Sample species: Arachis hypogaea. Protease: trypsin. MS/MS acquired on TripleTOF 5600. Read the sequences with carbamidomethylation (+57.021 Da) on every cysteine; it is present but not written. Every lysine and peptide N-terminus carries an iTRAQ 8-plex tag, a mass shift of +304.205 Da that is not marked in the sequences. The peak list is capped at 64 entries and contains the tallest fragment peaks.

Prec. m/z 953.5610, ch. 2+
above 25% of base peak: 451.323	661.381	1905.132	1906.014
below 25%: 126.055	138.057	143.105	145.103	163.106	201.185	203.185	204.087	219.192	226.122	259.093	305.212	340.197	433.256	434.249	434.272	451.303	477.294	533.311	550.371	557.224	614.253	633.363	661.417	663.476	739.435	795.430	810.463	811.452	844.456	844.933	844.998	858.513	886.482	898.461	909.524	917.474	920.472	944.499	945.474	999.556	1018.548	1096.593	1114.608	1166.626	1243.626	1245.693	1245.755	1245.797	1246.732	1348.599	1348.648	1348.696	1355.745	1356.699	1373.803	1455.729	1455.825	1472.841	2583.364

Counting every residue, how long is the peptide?
The peptide has 11 residues.

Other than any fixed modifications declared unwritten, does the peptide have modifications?
Nope.

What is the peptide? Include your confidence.
EVQPQIDEIVK
ID confidence: 0.99
Runners-up: n/a

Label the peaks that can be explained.
451.32 = y1, 663.48 = y3, 1245.76 = y8, 1373.80 = y9, 1472.84 = y10, 434.25 = b1, 661.38 = b3, 886.48 = b5, 1114.61 = b7, 1243.63 = b8, 1455.83 = b10, 1096.59 = b7-18, 305.21 = whole tag

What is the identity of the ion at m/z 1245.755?
At m/z 1245.755: y8, corresponding to the last 8 residues (PQIDEIVK), charge 1+.

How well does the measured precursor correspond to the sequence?
Theoretical m/z = 953.5589, thus error = +2.2 ppm.

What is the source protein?
Isomerase (Ahy_B06g079995, A0A444YGX7), residues 258 to 268 (other genes whose proteins hold it: 1).